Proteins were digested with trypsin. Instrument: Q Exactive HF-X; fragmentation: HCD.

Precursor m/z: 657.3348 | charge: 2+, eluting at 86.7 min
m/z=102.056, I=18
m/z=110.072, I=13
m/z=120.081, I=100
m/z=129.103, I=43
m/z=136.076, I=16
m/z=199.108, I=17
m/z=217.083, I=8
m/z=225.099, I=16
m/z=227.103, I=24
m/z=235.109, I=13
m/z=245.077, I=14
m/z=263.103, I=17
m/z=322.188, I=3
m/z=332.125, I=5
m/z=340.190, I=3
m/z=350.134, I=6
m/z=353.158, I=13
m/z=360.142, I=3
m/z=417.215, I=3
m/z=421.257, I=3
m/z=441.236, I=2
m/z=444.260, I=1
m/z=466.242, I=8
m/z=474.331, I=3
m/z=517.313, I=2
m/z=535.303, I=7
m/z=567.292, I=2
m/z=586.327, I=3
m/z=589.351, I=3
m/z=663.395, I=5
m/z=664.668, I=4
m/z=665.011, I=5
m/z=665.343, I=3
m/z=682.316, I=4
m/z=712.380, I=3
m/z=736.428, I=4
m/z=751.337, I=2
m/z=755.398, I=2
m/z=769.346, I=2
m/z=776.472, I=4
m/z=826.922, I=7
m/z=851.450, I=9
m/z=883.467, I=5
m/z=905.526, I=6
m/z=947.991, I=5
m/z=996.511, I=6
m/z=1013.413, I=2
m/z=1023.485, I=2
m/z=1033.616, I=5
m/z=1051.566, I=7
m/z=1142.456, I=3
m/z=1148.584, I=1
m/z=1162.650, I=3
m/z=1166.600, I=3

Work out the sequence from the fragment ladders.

Precursor m/z 657.3348 at 2+ works out to 1312.655 Da neutral mass.

The y series goes from the C-terminus, and its starting value is water plus a proton (19.018):
y? 474.331: +455.313 = a stretch that the mass alone does not identify
y? 589.351: +115.020 = D
y? 736.428: +147.077 = F
y? 851.450: +115.022 = D
y? 1051.566: +200.116 = a mass that would fit L/I + S, or T + V
y? 1166.600: +115.034 = D
Beyond the last y ion, up to the whole peptide (MH+): 147.06 = F

b ladder, read from the N-terminal end, beginning with a proton (1.007):
b2 263.103: +262.096 = a mass that would fit D + F, or M + M
b3 350.134: +87.031 = S

Between the cleavages of b 350.134 and y 851.450, by the precursor mass: 113.09 = L/I

Combined: FDSLDFD[455.313]. These steps give only the mass of each gap. Any L could be I.

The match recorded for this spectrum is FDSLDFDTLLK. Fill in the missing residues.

455.313 Da is TLLK, whose residues add up to 455.311.
Whole peptide: calculated 1312.655 Da, measured 1312.655.

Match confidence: confident
Fragment assignments: y4 (474.33); y5 (589.35); y6 (736.43); y7 (851.45); y9 (1051.57); y10 (1166.60); b2 (263.10); b3 (350.13); y1-18 (129.10); y10-18 (1148.58); b3-18 (332.13); a2 (235.11); immonium F (120.08)